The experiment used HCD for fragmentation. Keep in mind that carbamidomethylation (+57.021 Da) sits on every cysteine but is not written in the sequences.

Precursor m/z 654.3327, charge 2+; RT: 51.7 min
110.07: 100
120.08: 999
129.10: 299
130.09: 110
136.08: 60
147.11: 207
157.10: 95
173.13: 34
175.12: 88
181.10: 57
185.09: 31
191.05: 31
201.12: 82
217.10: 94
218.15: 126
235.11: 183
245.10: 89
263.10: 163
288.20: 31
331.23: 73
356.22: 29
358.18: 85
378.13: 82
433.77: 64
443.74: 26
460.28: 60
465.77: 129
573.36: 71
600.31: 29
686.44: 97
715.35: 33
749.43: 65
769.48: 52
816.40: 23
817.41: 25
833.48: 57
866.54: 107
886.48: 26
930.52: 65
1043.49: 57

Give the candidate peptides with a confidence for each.
FDDPM(ox)LLELAK
How sure: 99%

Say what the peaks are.
120.08 F immonium, 129.10 y1-H2O, 130.09 y1-NH3, 147.11 y1, 201.12 y2-NH3, 218.15 y2, 235.11 a2, 245.10 b2-H2O, 263.10 b2, 331.23 y3, 356.22 LLE internal, 358.18 PM(ox)L internal, 378.13 b3, 433.77 y8-CH4SO²⁺, 460.28 y4, 465.77 y8²⁺, 573.36 y5, 600.31 PM(ox)LLE internal, 686.44 y6, 833.48 y7, 866.54 y8-CH4SO

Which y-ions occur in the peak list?
y1, y2, y3, y4, y5, y6, y7 and y8.

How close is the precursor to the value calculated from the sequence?
Theory gives m/z 654.3312; the error is then +2.3 ppm.

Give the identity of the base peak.
That peak, m/z 120.08, is F immonium: the immonium ion of phenylalanine.

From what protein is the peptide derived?
116 kDa U5 small nuclear ribonucleoprotein component (EFTUD2, Q15029), residues 953 to 963.